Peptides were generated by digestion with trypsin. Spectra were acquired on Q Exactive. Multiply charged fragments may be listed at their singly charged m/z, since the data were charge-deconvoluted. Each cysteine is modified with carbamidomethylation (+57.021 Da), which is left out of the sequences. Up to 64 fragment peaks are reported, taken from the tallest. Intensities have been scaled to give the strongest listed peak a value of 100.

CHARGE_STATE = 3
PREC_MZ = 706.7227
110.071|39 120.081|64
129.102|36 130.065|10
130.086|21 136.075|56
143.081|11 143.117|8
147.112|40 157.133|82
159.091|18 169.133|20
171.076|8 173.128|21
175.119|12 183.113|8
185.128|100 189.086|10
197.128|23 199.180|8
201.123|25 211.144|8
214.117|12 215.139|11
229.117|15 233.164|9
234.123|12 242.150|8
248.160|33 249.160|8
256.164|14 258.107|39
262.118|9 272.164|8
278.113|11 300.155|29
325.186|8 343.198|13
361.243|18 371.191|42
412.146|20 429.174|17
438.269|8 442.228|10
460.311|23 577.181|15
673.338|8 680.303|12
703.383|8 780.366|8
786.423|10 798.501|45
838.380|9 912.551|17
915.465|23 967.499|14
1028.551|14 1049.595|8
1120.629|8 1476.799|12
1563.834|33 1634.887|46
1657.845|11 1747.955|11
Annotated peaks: {"147.112": "y1 +K", "248.160": "y2 +T", "361.243": "y3 +L", "460.311": "y4 +V", "798.501": "y8", "912.551": "y9 +N", "1049.595": "y10 +H", "1120.629": "y11 +A", "703.383": "y14++ +GLD", "1476.799": "y15 +A", "1563.834": "y16 +S", "1634.887": "y17 +A", "1747.955": "y18 +L", "967.499": "y20++ +AD", "185.128": "b2 +IA", "256.164": "b3 +A", "371.191": "b4 +D", "129.102": "y1-H2O", "130.086": "y1-NH3", "157.133": "a2", "343.198": "a4", "143.081": "int. AA", "197.128": "int. LT-H2O", "201.123": "int. DL-CO", "215.139": "int. LT", "229.117": "int. DL", "242.150": "int. AGL", "258.107": "int. AAD", "300.155": "int. ADL", "438.269": "int. PAGIV", "110.071": "immonium H"}
Interpretation: IAADLASAGLDAHNPAGIVLTK
Chance of being right: 99%
PTMs: none
Molecular formula: C93H156N26O30
Mass error: -0.8 ppm
Explained intensity: 63%
Bond coverage: 15 of 21
Precursor neutral mass: 2117.146 Da